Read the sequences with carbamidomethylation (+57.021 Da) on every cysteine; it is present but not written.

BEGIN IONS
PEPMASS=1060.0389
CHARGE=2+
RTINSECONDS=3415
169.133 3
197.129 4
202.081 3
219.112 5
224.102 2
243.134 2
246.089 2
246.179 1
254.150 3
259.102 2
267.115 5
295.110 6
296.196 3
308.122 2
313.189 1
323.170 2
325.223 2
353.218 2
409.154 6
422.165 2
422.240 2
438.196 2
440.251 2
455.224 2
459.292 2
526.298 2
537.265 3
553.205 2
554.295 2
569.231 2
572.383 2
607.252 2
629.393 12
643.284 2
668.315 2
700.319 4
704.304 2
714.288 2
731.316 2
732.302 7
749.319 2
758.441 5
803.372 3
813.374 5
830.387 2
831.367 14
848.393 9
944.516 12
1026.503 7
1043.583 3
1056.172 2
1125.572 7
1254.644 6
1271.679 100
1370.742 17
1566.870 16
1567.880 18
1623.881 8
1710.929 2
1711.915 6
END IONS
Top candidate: YMNSGPVVPMVWEGLNVVK [99%]
Modifications: none
Molecular formula: C97H151N23O26S2
Monoisotopic mass: 2118.0642 Da
Precursor mass error: -0.5 ppm
Share of listed intensity explained: 79%
Bond coverage: 13 of 18
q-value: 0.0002
Measured neutral mass: 2118.063 Da
Residues the ladder does not order: Y1-M2, P6-V7, P9-M10, N16-V17, V18-K19
Peak labels:
169.133: internal-PV-28
197.129: internal-PV
202.081: internal-NS
246.089: internal-MN
246.179: y2
254.150: internal-GPV
259.102: internal-NSG
267.115: a2
295.110: b2
296.196: internal-PVV
353.218: internal-GPVV
409.154: b3
459.292: y4
553.205: b5
572.383: y5
629.393: y6
643.284: internal-PMVWE
731.316: b7-18
732.302: b7-17
749.319: b7
758.441: y7
830.387: b8-18
831.367: b8-17
848.393: b8
944.516: y8
1043.583: y9
1254.644: y11-17
1271.679: y11
1370.742: y12
1566.870: y14
1567.880: y14 isotope
1623.881: y15
1710.929: y16

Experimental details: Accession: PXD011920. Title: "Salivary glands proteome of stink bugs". Sample details: material: salivary glands (mature females); extract: soluble protein, trypsin digest. For digestion, trypsin was used. The spectra were recorded on Q Exactive Plus.